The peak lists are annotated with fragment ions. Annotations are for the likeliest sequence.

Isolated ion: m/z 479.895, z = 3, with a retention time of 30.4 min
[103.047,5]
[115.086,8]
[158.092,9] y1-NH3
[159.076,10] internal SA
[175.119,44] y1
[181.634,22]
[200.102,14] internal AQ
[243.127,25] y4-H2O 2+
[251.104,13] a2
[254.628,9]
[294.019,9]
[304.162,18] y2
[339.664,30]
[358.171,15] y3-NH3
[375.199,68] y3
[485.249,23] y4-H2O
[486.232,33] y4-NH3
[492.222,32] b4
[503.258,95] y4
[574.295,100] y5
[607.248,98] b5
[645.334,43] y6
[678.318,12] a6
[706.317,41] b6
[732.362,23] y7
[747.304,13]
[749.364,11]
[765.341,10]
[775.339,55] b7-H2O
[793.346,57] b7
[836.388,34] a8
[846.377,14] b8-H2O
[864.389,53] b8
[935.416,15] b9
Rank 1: DYRGDVSAAQAER
Chance of being right: 99%
Not ruled out: -
Molecular formula: C58H92N20O23 | Cleavages seen: 9 of 12 | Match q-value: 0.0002 | Observed mass: 1436.663 Da | Order not fixed by the main ion series: D1-G4

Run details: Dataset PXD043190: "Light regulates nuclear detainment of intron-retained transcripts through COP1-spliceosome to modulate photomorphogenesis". This one is from Arabidopsis thaliana. The sample: genotype: DCS3 overexpression (HA tag); treatment: immunoprecipitation bait DCS3 (HA tag). The enzyme used for digestion was trypsin. Instrument: Orbitrap Fusion; fragmentation: HCD.